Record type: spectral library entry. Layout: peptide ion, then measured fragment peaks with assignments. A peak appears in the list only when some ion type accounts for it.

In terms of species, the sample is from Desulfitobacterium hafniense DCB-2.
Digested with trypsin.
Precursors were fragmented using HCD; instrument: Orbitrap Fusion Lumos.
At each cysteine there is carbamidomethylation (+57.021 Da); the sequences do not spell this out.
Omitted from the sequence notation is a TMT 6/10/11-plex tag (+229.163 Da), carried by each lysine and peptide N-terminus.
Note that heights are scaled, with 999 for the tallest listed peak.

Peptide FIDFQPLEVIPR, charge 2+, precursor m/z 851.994
1. 120.08;106 <imm(F)>
2. 158.09;50 <y1-NH3>
3. 175.12;138 <y1>
4. 183.15;129 <int PL-CO>
5. 211.14;133 <int PL>
6. 229.12;38 <int ID>
7. 230.17;756 <intact tag>
8. 243.13;42 <int LE>
9. 255.15;278 <y2-NH3>
10. 272.17;368 <y2>
11. 276.14;59 <int FQ>
12. 340.19;389 <int PLE>
13. 349.25;269 <a1>
14. 368.23;35 <y3-NH3>
15. 377.24;496 <b1>
16. 385.26;86 <y3>
17. 391.16;29 <int DFQ>
18. 439.26;251 <int PLEV>
19. 462.33;82 <a2>
20. 484.33;268 <y4>
21. 490.32;172 <b2>
22. 552.34;84 <int PLEVI>
23. 605.35;854 <b3>
24. 613.37;48 <y5>
25. 724.43;74 <a4>
26. 752.42;298 <b4>
27. 823.51;372 <y7>
28. 880.48;999 <b5>
29. 934.54;51 <y8-NH3>
30. 951.57;100 <y8>
31. 977.53;40 <b6>
32. 1090.62;88 <b7>
33. 1098.63;943 <y9>
34. 1191.67;51 <a8>
35. 1196.64;59 <y10-NH3>
36. 1213.66;324 <y10>
37. 1219.66;258 <b8>
38. 1318.73;101 <b9>
39. 1326.74;326 <y11>
40. 1431.81;28 <b10>
Chance of being right: 99%

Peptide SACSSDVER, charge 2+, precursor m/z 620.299
1. 112.09;27 <imm(R-NH3)>
2. 133.04;33 <imm(C(cam))>
3. 158.09;81 <y1-NH3>
4. 175.12;536 <y1>
5. 201.12;27 <int VE-CO>
6. 229.12;39 <int VE>
7. 230.17;231 <intact tag>
8. 272.09;26 <int SSD-H2O>
9. 287.14;79 <y2-NH3>
10. 289.21;60 <a1>
11. 290.10;25 <int SSD>
12. 304.16;57 <y2>
13. 317.20;126 <b1>
14. 360.25;53 <a2>
15. 386.21;34 <y3-NH3>
16. 388.24;110 <b2>
17. 403.23;525 <y3>
18. 450.13;40 <int CSSD>
19. 501.23;28 <y4-NH3>
20. 518.26;28 <y4>
21. 520.28;60 <a3>
22. 548.27;142 <b3>
23. 605.29;57 <y5>
24. 607.31;36 <a4>
25. 611.29;74 <precursor-H2O++>
26. 635.31;95 <b4>
27. 692.32;70 <y6>
28. 694.34;38 <a5>
29. 704.33;25 <b5-H2O>
30. 722.34;69 <b5>
31. 819.35;57 <b6-H2O>
32. 837.36;999 <b6>
33. 852.35;68 <y7>
34. 908.44;30 <a7>
35. 923.39;127 <y8>
36. 936.43;127 <b7>
37. 1037.48;34 <a8>
38. 1065.47;98 <b8>
Chance of being right: 99%

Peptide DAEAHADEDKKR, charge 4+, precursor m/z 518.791
1. 110.07;887 <imm(H)>
2. 175.12;263 <y1>
3. 181.11;47 <int AH-CO>
4. 209.10;125 <int AH>
5. 230.17;292 <intact tag>
6. 297.22;232 <y3+++>
7. 335.56;94 <y4+++>
8. 345.20;178 <b1>
9. 377.19;200 <b5++>
10. 378.57;386 <y5+++>
11. 388.24;94 <a2>
12. 412.71;47 <b6++>
13. 416.24;199 <b2>
14. 440.60;50 <y7+++>
15. 445.32;199 <y3++>
16. 470.22;82 <b7++>
17. 486.28;230 <y8+++>
18. 502.84;49 <y4++>
19. 509.96;124 <y9+++>
20. 510.30;149 <y9+++ M+1>
21. 514.54;234 <precursor-NH3++++>
22. 514.79;279 <precursor-NH3++++ M+1>
23. 545.28;963 <b3>
24. 558.84;68 <y5-NH3++>
25. 567.36;232 <y5++>
26. 576.65;120 <y11+++>
27. 576.99;165 <y11+++ M+1>
28. 588.32;223 <a4>
29. 616.32;999 <b4>
30. 616.36;101 <y6-NH3++>
31. 624.87;248 <y6++>
32. 651.88;189 <y7-NH3++>
33. 660.39;625 <y7++>
34. 728.92;147 <y8++>
35. 753.38;113 <b5>
36. 764.44;71 <y9++>
37. 764.94;75 <y9++ M+1>
38. 939.44;255 <b7>
39. 1183.51;97 <b9>
Chance of being right: 99%

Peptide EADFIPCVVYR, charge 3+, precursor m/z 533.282
1. 120.08;105 <imm(F)>
2. 136.08;18 <imm(Y)>
3. 158.09;16 <y1-NH3>
4. 175.12;81 <y1>
5. 230.10;73 <int PC-CO>
6. 230.17;50 <intact tag>
7. 232.11;34 <int CV-CO>
8. 258.09;153 <int PC>
9. 260.11;38 <int CV>
10. 321.16;47 <y2-NH3>
11. 331.22;17 <a1>
12. 338.18;33 <y2>
13. 357.16;118 <int PCV>
14. 359.18;22 <int CVV>
15. 359.22;47 <b1>
16. 397.21;68 <y6++>
17. 402.26;12 <a2>
18. 420.23;15 <y3-NH3>
19. 430.25;40 <b2>
20. 437.25;61 <y3>
21. 456.23;43 <int PCVV>
22. 536.32;125 <y4>
23. 545.28;999 <b3>
24. 664.35;136 <a4>
25. 679.33;10 <y5-NH3>
26. 692.35;461 <b4>
27. 696.35;235 <y5>
28. 776.38;22 <y6-NH3>
29. 777.44;34 <a5>
30. 793.41;490 <y6>
31. 805.43;52 <b5>
Chance of being right: 99%

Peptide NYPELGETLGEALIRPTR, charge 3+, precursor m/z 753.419
1. 102.06;111 <imm(E)>
2. 136.08;141 <imm(Y)>
3. 171.11;113 <int LG>
4. 175.12;423 <y1>
5. 187.07;129 <int GE>
6. 199.11;207 <int PT>
7. 227.10;308 <int PE>
8. 230.17;707 <intact tag>
9. 258.11;138 <int GEA>
10. 270.11;112 <int GET-H2O>
11. 288.12;105 <int GET>
12. 300.16;95 <int ELG>
13. 316.22;170 <a1>
14. 340.19;128 <int PEL>
15. 344.21;777 <b1>
16. 373.22;463 <y3>
17. 413.77;341 <y7++>
18. 479.28;463 <a2>
19. 507.28;741 <b2>
20. 512.30;155 <y4-NH3>
21. 613.87;145 <y11++>
22. 614.37;150 <y11++ M+1>
23. 625.38;190 <y5-NH3>
24. 705.38;172 <a4>
25. 733.37;999 <b4>
26. 738.46;173 <y6-NH3>
27. 747.75;208 <precursor-NH3+++>
28. 763.44;238 <y14++>
29. 809.50;302 <y7-NH3>
30. 826.53;105 <y7>
31. 846.46;417 <b5>
32. 867.98;107 <y16-NH3++>
33. 876.49;533 <y16++>
34. 903.48;402 <b6>
35. 938.54;125 <y8-NH3>
36. 958.02;181 <y17++>
37. 995.57;702 <y9-NH3>
38. 1012.59;274 <y9>
39. 1032.52;381 <b7>
40. 1108.65;217 <y10-NH3>
41. 1115.56;146 <b8-H2O>
42. 1125.68;107 <y10>
43. 1133.57;282 <b8>
44. 1209.70;213 <y11-NH3>
45. 1395.76;207 <y13-NH3>
Chance of being right: 99%